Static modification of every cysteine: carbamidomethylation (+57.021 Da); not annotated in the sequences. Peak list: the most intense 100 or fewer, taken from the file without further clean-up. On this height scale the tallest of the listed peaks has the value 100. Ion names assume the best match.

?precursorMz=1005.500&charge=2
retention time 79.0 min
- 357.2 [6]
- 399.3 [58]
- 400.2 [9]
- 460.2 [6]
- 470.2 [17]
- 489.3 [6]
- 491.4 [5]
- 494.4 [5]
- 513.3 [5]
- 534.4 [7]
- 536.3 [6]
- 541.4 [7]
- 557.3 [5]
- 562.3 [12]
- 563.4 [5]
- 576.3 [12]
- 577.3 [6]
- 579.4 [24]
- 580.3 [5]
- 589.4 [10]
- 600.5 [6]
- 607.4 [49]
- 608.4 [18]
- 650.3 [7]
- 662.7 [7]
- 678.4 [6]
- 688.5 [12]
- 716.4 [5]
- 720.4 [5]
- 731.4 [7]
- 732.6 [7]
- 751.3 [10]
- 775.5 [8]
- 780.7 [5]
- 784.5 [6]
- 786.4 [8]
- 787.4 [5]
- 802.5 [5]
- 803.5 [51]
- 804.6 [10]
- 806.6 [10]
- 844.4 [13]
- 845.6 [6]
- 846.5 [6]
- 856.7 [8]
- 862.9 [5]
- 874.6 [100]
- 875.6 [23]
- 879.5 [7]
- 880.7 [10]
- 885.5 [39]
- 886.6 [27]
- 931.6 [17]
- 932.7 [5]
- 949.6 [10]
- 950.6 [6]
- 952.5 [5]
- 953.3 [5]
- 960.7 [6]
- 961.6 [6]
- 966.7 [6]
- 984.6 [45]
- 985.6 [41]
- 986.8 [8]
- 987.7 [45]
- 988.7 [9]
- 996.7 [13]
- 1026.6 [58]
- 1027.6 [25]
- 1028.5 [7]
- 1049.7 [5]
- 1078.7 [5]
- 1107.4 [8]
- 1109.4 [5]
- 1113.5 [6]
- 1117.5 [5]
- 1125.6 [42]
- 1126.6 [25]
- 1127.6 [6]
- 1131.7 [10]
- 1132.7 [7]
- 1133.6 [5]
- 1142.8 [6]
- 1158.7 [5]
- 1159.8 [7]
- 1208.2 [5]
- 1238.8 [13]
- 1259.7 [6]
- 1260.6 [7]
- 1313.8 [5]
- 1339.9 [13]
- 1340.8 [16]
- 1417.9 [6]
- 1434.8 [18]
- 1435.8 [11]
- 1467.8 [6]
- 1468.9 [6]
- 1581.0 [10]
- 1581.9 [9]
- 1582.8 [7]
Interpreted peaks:
650.3 y7
751.3 y8
879.5 y9
1026.6 y10
1125.6 y11
1434.8 y14
576.3 b5
786.4 b7
885.5 b8
984.6 b9
1131.7 b10
1259.7 b11
489.3 y5-NH3
966.7 b9-H2O
996.7 p-H2O^2+
787.4 b7 M+1
886.6 b8 M+1
1027.6 y10 M+1
1126.6 y11 M+1
1132.7 b10 M+1
1435.8 y14 M+1
Candidate peptides: {"LDAEFPLVVFQTGSGTQSN": "high, 98%"}
Elemental formula: C89H136N22O31
Matched intensity: 30%
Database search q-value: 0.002
From protein: Fumarate hydratase class II (fumC, U1FE75)
Residues: 87-105
Taxon: Cutibacterium granulosum
Termini: one end was not made by the enzyme

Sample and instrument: Sample organism: Cutibacterium granulosum DSM 20700. Protease: trypsin. Fragmentation by CID; spectra measured on Orbitrap Fusion Lumos. Fragment masses are of low resolution, good to about 0.5 m/z.